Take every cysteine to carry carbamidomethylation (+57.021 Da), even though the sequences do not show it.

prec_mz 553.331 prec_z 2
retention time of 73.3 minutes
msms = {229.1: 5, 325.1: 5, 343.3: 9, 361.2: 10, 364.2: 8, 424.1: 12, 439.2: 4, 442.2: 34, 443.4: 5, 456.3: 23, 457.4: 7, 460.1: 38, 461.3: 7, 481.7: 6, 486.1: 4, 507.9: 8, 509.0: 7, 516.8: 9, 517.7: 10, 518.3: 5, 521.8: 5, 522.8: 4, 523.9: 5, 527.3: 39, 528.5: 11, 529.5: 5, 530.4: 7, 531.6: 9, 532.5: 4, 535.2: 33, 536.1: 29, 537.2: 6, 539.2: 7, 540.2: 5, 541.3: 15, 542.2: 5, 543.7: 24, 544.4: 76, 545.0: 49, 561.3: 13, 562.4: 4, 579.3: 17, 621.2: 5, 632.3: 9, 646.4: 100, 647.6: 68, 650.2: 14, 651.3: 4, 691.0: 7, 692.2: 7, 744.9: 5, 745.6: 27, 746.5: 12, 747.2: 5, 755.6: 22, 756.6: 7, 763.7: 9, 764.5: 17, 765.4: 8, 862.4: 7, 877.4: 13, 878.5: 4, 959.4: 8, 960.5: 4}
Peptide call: none found
Precursor neutral mass: 1104.647 Da

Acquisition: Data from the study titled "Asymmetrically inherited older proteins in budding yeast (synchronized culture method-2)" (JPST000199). Taxonomy: Saccharomyces cerevisiae. The enzyme used for digestion was trypsin. MS instrument: LTQ Orbitrap. Fragment masses are of low resolution, good to about 0.5 m/z.